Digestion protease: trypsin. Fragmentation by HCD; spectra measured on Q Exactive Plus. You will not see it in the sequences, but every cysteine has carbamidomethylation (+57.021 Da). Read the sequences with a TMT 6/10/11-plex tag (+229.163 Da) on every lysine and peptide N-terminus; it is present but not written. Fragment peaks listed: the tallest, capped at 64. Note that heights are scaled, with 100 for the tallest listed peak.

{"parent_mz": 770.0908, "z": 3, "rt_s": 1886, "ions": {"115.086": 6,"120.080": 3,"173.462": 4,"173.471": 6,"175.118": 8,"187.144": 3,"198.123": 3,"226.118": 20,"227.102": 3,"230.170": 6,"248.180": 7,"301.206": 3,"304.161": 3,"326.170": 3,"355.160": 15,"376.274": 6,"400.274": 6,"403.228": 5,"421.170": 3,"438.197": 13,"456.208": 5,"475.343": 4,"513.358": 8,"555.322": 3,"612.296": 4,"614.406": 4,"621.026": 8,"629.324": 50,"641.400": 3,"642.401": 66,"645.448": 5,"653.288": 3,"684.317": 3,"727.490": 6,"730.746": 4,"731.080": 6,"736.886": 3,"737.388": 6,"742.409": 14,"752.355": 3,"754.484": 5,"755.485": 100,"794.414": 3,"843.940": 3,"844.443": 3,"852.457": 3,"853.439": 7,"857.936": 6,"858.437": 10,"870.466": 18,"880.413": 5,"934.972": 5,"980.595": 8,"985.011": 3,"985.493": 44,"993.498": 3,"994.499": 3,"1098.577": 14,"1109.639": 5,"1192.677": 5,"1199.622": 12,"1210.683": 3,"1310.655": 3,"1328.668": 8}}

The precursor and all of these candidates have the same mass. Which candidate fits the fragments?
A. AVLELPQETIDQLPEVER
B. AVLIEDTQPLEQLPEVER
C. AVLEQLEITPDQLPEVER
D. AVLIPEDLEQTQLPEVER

Option A: AVLELPQETIDQLPEVER. In terms of matched b and y ions, the counts are 18 for A, 10 for B, 11 for C and 9 for D.

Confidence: 99%
Peak assignments:
ion	m/z
y1	175.12
internal-PQ-CO	198.12
internal-PQ	226.12
internal-PE	227.10
whole tag	230.17
b1	301.21
y2	304.16
internal-PEV	326.17
internal-PQE	355.16
b2	400.27
y3	403.23
internal-PQET	456.21
b3	513.36
y5-NH3	612.30
a4	614.41
y5	629.32
b4	642.40
internal-PQETID	684.32
a5	727.49
y6	742.41
b5	755.49
y7-H2O	852.46
y7-NH3	853.44
y7	870.47
b7	980.60
y8	985.49
y9	1098.58
b8	1109.64
b9-H2O	1192.68
y10	1199.62
b9	1210.68
y11-H2O	1310.66
y11	1328.67